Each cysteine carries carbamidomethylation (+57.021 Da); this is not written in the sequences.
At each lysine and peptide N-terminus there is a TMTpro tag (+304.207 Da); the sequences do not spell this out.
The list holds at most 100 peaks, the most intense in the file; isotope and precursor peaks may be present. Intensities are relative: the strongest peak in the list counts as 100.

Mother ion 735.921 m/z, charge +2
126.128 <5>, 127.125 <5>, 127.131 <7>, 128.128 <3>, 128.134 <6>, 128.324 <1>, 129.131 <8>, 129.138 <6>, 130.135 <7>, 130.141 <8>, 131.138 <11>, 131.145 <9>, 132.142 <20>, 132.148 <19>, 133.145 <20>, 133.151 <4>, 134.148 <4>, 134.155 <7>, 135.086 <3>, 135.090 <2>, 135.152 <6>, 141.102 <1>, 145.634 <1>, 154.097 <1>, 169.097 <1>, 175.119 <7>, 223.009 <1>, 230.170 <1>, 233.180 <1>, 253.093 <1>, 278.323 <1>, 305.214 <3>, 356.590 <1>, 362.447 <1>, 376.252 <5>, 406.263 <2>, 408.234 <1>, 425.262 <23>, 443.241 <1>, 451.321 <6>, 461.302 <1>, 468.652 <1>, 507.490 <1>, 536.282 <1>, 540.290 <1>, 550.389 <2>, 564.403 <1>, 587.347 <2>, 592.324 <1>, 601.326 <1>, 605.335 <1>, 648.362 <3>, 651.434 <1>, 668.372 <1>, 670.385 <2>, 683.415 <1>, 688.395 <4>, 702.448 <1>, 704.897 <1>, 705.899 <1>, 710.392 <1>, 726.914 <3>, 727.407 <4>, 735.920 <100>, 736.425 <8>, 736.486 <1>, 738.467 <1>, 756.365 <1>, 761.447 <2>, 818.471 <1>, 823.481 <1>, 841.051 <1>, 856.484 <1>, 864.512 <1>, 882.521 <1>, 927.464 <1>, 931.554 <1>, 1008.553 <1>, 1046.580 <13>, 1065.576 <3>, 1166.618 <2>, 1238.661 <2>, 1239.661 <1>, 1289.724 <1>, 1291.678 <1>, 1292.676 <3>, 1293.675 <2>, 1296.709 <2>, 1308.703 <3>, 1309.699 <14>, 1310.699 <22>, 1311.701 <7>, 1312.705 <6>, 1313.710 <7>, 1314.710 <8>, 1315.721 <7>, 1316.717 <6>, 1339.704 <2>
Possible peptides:
- TGGQLGLDHLR: 99%
Formula: C57[13C]7H108N18[15N]2O19 | Theoretical neutral mass: 1469.8275 Da | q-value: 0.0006 | Protein: Rab3 GTPase-activating protein catalytic subunit (Rab3gap1, Q80UJ7) | Location: 552-562 | Organism: Mus musculus | Observed mass: 1469.827 Da
Fragment ions:
| m/z | ion |
|---|---|
| 175.119 | y1 |
| 425.262 | y3 |
| 540.290 | y4 |
| 710.392 | y6 |
| 823.481 | y7 |
| 1008.553 | y9 |
| 1065.576 | y10 |
| 406.263 | b1 |
| 648.362 | b4 |
| 761.447 | b5 |
| 818.471 | b6 |
| 931.554 | b7 |
| 1046.580 | b8 |
| 592.324 | b9 2+ |
| 408.234 | y3-NH3 |
| 1166.618 | b9-NH3 |
| 726.914 | p-H2O 2+ |
| 727.407 | p-NH3 2+ |
| 735.920 | p 2+ |
| 305.214 | cleaved tag |
| 126.128 | reporter ion |
| 127.125 | reporter ion |
| 127.131 | reporter ion |
| 128.128 | reporter ion |
| 128.134 | reporter ion |
| 129.131 | reporter ion |
| 129.138 | reporter ion |
| 130.135 | reporter ion |
| 130.141 | reporter ion |
| 131.138 | reporter ion |
| 131.145 | reporter ion |
| 132.142 | reporter ion |
| 132.148 | reporter ion |
| 133.145 | reporter ion |
| 133.151 | reporter ion |
| 134.148 | reporter ion |
| 134.155 | reporter ion |
| 135.152 | reporter ion |
| 736.425 | p 2+ iso1 |

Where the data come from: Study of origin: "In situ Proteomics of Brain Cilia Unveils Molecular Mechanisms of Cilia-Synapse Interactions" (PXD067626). The sample analysed here came from Mus musculus. The sample: extract: streptavidin-enriched biotinylated proteins; fraction: fraction 6. Digestion was done with trypsin. Which fragmentation method? HCD.